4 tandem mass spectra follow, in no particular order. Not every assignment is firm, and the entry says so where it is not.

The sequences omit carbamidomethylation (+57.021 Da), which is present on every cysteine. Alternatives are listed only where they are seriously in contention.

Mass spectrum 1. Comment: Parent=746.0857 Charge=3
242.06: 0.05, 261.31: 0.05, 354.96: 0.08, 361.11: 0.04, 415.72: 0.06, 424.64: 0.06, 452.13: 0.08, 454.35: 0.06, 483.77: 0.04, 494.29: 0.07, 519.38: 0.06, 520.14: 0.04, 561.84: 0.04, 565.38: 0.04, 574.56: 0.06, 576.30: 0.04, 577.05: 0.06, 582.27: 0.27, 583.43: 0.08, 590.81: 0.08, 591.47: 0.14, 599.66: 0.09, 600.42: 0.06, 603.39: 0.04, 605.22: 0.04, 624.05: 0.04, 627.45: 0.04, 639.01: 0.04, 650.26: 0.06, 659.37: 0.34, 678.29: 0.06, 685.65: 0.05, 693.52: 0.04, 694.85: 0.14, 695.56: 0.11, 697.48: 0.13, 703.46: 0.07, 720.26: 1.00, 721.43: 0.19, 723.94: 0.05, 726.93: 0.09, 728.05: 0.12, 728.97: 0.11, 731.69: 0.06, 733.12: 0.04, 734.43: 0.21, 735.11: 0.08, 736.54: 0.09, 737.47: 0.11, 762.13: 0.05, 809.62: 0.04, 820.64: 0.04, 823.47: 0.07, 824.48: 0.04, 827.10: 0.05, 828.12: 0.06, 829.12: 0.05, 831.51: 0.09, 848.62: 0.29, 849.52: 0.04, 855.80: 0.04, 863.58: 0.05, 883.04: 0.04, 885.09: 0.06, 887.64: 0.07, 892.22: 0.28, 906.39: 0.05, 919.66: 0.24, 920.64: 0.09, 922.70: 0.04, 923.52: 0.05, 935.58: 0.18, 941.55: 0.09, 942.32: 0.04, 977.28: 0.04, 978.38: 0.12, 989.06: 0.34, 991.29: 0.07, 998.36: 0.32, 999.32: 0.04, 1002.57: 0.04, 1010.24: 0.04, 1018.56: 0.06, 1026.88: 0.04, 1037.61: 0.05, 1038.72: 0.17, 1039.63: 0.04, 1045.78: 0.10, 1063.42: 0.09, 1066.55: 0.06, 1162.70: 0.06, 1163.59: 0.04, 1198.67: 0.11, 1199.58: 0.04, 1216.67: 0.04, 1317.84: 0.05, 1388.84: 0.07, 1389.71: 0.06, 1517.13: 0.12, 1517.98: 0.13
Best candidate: unassigned

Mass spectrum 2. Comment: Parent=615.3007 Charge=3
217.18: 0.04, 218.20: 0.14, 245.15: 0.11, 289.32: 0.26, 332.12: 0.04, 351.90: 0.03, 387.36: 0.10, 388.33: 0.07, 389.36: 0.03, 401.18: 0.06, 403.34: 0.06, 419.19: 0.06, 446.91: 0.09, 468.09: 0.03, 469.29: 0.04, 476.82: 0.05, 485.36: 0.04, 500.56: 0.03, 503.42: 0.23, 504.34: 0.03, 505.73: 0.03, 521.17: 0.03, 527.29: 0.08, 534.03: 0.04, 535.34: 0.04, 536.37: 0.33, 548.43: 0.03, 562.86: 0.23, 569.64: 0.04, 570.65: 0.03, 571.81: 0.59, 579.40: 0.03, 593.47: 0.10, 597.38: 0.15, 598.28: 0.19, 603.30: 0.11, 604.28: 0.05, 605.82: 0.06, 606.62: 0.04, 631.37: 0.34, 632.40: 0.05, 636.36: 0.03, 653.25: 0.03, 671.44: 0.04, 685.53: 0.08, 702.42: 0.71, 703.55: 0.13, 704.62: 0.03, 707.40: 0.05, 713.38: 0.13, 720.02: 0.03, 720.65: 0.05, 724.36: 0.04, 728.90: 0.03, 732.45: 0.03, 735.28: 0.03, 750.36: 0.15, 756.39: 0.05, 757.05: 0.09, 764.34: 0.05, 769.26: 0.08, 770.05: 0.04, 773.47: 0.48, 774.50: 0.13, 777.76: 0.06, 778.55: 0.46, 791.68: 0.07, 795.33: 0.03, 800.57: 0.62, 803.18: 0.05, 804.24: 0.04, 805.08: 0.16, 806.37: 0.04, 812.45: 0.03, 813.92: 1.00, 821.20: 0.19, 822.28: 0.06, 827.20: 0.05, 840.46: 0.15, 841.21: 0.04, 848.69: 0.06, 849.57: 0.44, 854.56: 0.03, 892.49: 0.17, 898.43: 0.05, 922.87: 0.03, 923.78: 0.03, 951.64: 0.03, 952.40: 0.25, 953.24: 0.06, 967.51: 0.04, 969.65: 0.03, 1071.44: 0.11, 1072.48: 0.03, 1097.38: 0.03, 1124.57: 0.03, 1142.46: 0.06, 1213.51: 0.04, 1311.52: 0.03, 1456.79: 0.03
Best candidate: DESSPYAAMLAAQDVAAK[+6.0201] (40%) or another sequence or form (60%)
Assignments: 217.18 is a(2), 245.15 is b(2), 332.12 is b(3), 401.18 is b(4)-18, 419.19 is b(4), 446.91 is y(9)^2, 476.82 is b(9)^2, 503.42 is y(10)-18^2, 713.38 is y(14)^2, 750.36 is b(7), 757.05 is y(15)^2, 800.57 is y(16)^2, 821.20 is b(8), 822.28 is b(8) isotope, 892.49 is y(9), 952.40 is b(9), 953.24 is b(9) isotope

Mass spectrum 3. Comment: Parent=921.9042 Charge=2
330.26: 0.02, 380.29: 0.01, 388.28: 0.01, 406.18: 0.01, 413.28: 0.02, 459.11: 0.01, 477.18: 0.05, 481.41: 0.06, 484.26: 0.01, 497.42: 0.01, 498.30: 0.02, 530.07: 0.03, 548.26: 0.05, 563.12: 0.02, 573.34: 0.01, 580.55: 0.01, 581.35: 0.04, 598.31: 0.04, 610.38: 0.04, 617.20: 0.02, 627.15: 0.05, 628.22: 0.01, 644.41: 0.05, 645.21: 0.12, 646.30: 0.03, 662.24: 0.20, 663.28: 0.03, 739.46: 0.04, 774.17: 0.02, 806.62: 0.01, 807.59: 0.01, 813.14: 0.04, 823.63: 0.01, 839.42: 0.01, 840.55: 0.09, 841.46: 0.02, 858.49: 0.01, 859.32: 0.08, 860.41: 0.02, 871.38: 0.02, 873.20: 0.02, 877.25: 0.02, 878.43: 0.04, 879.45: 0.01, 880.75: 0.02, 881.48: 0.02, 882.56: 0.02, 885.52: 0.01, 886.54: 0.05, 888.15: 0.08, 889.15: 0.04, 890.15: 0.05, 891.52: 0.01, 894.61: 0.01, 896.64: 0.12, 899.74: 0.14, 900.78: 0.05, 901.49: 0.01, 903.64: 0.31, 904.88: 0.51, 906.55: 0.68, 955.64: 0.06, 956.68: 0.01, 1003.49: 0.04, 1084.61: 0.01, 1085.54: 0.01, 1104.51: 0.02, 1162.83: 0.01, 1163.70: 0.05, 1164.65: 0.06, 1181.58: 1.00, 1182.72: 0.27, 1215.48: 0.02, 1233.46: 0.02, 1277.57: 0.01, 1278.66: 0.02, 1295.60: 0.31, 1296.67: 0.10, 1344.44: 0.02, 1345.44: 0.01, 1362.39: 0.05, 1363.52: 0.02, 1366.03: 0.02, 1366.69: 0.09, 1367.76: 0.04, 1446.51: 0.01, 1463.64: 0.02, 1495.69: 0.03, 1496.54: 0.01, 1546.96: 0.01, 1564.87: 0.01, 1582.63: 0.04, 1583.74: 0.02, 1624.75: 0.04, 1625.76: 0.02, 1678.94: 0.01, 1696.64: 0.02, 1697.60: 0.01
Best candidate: AM[+15.9949]EEANPEDTEETLNK[+6.0201] (99%)
Modified residues: oxidation on M2 and a heavy SILAC label on K16; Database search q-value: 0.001; Taxon: Saccharomyces cerevisiae
Assignments: 477.18 is b(4), 481.41 is y(4), 530.07 is b(5)-18, 548.26 is b(5), 610.38 is y(5), 644.41 is b(6)-18, 645.21 is b(6)-17, 646.30 is b(6)-17 isotope, 662.24 is b(6), 663.28 is b(6) isotope, 739.46 is y(6), 813.14 is y(14)^2, 840.55 is y(7), 841.46 is y(7) isotope, 871.38 is b(8)-17, 886.54 is y(15)^2, 955.64 is y(8), 956.68 is y(8) isotope, 1003.49 is b(9), 1104.51 is b(10), 1163.70 is y(10)-18, 1164.65 is y(10)-17, 1181.58 is y(10), 1182.72 is y(10) isotope, 1233.46 is b(11), 1295.60 is y(11), 1296.67 is y(11) isotope, 1344.44 is b(12)-18, 1362.39 is b(12), 1363.52 is b(12) isotope, 1366.69 is y(12), 1367.76 is y(12) isotope, 1495.69 is y(13), 1496.54 is y(13) isotope, 1624.75 is y(14), 1625.76 is y(14) isotope

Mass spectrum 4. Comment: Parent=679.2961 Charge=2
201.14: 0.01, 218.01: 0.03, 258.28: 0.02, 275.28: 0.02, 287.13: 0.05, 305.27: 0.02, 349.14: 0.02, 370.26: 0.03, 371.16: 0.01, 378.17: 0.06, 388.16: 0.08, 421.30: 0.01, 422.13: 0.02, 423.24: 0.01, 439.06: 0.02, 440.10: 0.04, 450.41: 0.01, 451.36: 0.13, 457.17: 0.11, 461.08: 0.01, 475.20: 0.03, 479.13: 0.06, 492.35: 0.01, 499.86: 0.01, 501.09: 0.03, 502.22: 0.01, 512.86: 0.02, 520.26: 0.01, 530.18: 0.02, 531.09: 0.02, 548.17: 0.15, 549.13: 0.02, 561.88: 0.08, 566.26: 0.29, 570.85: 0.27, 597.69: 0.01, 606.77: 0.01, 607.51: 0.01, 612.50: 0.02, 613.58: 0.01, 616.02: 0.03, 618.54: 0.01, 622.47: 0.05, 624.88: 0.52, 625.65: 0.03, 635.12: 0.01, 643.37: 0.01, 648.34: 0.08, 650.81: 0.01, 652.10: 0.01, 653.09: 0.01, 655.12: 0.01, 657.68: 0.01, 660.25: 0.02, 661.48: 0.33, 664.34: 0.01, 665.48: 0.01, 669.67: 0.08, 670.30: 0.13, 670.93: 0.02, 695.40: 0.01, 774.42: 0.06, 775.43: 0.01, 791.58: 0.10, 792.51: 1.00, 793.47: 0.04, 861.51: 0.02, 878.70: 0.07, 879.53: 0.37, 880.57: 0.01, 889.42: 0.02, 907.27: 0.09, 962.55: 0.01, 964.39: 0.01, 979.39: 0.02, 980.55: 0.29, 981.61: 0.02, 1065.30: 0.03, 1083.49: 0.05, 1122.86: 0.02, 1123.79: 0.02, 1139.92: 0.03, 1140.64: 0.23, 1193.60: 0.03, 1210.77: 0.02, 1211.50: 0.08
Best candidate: GCCTSPEDGLQK[+6.0201] (99%)
Modified residues: a heavy SILAC label on K12; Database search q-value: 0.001; Taxon: Saccharomyces cerevisiae
Assignments: 218.01 is b(2), 378.17 is b(3), 451.36 is y(4), 479.13 is b(4), 548.17 is b(5)-18, 549.13 is b(5)-18 isotope, 566.26 is b(5), 570.85 is y(10)^2, 670.30 is p-18^2, 792.51 is y(7), 793.47 is y(7) isotope, 861.51 is y(8)-18, 879.53 is y(8), 880.57 is y(8) isotope, 889.42 is b(8)-18, 907.27 is b(8), 980.55 is y(9), 981.61 is y(9) isotope, 1140.64 is y(10)

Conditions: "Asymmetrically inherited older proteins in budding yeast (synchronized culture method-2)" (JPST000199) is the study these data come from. Sample: Saccharomyces cerevisiae. Digestion enzyme: trypsin. For these measurements the instrument was LTQ Orbitrap. Fragment masses are of low resolution, good to about 0.5 m/z.